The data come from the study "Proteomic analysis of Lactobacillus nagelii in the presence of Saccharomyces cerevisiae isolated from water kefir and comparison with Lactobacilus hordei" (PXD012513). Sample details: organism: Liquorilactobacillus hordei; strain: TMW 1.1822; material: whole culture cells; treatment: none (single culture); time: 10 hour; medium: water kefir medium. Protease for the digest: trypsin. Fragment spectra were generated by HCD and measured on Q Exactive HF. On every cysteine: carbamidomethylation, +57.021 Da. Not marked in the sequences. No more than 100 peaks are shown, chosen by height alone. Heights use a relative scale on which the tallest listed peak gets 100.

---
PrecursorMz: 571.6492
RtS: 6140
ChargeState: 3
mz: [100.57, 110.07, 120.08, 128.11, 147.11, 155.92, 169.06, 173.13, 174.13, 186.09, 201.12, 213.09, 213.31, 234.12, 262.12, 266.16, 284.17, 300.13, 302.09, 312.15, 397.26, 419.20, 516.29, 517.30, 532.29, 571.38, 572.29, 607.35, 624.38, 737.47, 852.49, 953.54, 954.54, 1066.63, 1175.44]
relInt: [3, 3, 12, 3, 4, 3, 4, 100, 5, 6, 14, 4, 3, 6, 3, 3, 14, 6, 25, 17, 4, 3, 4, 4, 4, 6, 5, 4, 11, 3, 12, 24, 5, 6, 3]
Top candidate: SLGQNFLTDINILHK 99%
Mods: none; Explained intensity: 70%; Bond coverage: 10 of 14; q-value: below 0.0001; Measured neutral mass: 1711.926 Da
Peak identities: 110.07: immonium H, 120.08: immonium F, 147.11: y_1, 173.13: a_2, 174.13: a_2 isotope, 186.09: internal-GQ, 201.12: b_2, 266.16: y_2-18, 284.17: y_2, 300.13: internal-GQN, 397.26: y_3, 607.35: y_10^2+, 624.38: y_5, 737.47: y_6, 852.49: y_7, 953.54: y_8, 954.54: y_8 isotope, 1066.63: y_9